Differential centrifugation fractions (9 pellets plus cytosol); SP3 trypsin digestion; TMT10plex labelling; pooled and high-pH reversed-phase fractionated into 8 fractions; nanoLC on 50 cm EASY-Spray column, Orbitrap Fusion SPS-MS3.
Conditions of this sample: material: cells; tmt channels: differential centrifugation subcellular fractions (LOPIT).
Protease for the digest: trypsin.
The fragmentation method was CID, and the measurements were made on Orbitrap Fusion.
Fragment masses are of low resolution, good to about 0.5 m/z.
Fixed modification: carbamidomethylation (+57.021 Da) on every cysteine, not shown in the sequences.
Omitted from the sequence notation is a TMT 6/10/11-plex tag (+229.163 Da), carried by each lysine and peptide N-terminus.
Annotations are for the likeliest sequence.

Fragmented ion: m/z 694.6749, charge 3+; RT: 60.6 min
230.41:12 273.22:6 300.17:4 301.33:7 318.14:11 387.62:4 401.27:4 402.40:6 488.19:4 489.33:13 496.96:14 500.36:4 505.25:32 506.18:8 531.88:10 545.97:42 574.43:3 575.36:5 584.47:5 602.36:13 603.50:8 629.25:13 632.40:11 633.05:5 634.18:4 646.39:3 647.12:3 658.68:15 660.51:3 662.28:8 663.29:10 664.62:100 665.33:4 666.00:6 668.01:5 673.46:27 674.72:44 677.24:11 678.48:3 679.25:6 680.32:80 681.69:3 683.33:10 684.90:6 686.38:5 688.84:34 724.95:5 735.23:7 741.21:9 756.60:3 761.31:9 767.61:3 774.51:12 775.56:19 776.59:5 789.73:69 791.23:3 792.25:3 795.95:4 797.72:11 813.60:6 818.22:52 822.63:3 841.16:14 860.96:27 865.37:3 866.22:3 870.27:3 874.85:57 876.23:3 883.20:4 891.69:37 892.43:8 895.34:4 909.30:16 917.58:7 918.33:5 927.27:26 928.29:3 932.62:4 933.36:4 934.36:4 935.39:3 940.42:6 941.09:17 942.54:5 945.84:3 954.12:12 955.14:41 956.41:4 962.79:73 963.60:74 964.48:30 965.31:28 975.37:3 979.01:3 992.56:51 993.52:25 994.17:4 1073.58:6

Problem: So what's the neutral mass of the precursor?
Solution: 2081.003 Da, i.e. (m/z − 1.00728) × 3.

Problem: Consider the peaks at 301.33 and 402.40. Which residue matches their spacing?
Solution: For a gap of 101.07, the match is threonine (T), with residue mass 101.05.

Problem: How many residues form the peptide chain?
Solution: The peptide has 16 residues.

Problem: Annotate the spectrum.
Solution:
- 505.25: y4
- 895.34: y7
- 992.56: y8
- 496.96: y8 2+
- 741.21: y12 2+
- 797.72: y13 2+
- 841.16: y14 2+
- 891.69: y15 2+
- 301.33: b1
- 402.40: b2
- 489.33: b3
- 602.36: b4
- 673.46: b5
- 774.51: b6
- 545.97: b8 2+
- 674.72: b10 2+
- 789.73: b12 2+
- 818.22: b13 2+
- 874.85: b14 2+
- 273.22: a1
- 318.14: y2-NH3 or y5 2+
- 688.84: precursor-H2O 3+
- 506.18: y4 iso1
- 993.52: y8 iso1

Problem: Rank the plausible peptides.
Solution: ATSIATCRPCTEGICR, probability 99%

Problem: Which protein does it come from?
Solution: Tyrosine-protein kinase ephrin type A/B receptor-like domain-containing protein (PAPYR_8489, A0ABQ8UAH8), residues 783 to 798.

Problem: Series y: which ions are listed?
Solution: y4, y7, y8, y12, y13, y14 and y15.

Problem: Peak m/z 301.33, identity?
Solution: m/z 301.33 corresponds to b1, i.e. the first residue (A), charge 1+.

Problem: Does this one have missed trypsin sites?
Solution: No missed cleavages.